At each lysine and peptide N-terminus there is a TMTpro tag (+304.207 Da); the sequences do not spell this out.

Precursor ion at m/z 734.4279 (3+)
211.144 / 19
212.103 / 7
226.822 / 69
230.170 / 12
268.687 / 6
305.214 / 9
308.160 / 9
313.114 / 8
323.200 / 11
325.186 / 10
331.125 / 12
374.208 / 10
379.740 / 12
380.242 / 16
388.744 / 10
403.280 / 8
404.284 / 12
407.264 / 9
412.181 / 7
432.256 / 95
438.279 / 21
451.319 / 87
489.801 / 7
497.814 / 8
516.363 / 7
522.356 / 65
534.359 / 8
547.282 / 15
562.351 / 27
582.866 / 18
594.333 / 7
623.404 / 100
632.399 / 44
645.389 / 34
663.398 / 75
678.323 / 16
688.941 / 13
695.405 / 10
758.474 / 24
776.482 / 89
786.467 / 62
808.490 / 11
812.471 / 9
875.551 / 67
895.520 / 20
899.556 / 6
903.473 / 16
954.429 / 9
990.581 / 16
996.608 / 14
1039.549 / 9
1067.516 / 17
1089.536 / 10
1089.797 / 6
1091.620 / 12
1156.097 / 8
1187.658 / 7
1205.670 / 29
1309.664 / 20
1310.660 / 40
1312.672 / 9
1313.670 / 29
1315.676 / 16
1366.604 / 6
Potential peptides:
#1 SGLTIVN[+0.9840]TNPLYTAK 98%
Modified residues: deamidation on N7; Monoisotopic mass: 2200.2600 Da; Precursor mass error: +0.8 ppm; Matched intensity: 55%; Bond coverage: 12 of 14; Protein's organism: Bdellovibrio bacteriovorus
Matched peaks: 623.404 is y3, 776.482 is b5, 451.319 is y1, 663.398 is b4, 875.551 is b6, 522.356 is y2, 786.467 is y4, 645.389 is b4-H2O, 1205.670 is b9, 562.351 is b3, 758.474 is b5-H2O, 211.144 is int. PL, 990.581 is b7, 996.608 is y6, 331.125 is int. N[+0.9840]TN, 1091.620 is b8, 325.186 is int. NPL, 374.208 is int. PLY, 305.214 is whole tag, 534.359 is a3, 313.114 is int. N[+0.9840]TN-H2O, 489.801 is y6-H2O++, 1187.658 is b9-H2O, 212.103 is int. NP, 899.556 is y5

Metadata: Enzymatic digestion was performed using trypsin. The peptides were measured on Orbitrap Fusion Lumos.